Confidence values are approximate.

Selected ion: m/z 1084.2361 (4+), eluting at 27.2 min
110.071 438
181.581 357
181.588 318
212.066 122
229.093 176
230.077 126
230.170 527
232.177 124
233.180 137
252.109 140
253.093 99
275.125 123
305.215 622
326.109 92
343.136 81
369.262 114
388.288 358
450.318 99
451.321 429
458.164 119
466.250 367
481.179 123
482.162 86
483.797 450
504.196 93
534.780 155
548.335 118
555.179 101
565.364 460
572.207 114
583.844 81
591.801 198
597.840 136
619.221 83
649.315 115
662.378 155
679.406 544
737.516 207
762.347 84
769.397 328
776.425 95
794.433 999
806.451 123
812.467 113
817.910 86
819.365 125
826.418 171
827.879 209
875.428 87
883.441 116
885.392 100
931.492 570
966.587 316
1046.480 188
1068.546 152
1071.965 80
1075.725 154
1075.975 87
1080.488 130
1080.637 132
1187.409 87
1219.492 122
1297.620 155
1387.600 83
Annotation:
mz,ion
451.321,y1 +K[+304.2071]
565.364,y2 +N
679.406,y3 +N
794.433,y4 +D
931.492,y5 +H
466.250,y5++
1068.546,y6 +H
534.780,y6++
591.801,y7++ +N
1297.620,y8 +D
649.315,y8++
827.879,y11++ +NQD
885.392,y12++ +D
737.516,b1 +[+304.2071]-K[+304.2071]
369.262,b1++
966.587,b3 +ND
483.797,b3++
1080.637,b4 +N
597.840,b5++ +N
769.397,b8++ +NND
826.418,b9++ +N
883.441,b10++ +N
548.335,y2-NH3
662.378,y3-NH3
776.425,y4-H2O
762.347,y10-NH3++
819.365,y11-NH3++
1219.492,y18-NH3++
817.910,b9-NH3++
1046.480,b13-NH3++
229.093,internal NN
230.077,internal ND
252.109,internal NH
253.093,internal HD
275.125,internal HH
343.136,internal NNN
458.164,internal NDNN
481.179,internal HDNN
482.162,internal DDNH
504.196,internal DNHH
110.071,imm H
305.215,cleaved tag
Suggested sequence: [+304.2071]-K[+304.2071]NDNNNNDNNNNDNNNNDNQDDNHHDNNK[+304.2071]
Posterior probability: 99%
Elemental formula: C149[13C]21H260N56[15N]6O71 | Calculated mass: 4332.9167 Da | Error: -0.3 ppm | Intensity explained: 74% | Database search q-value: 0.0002 | Precursor neutral mass: 4332.915 Da

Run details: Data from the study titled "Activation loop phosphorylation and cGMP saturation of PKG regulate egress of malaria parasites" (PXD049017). Origin (species): Plasmodium falciparum 3D7. Proteolysis was carried out with trypsin. Recorded with HCD fragmentation (instrument: Orbitrap Eclipse).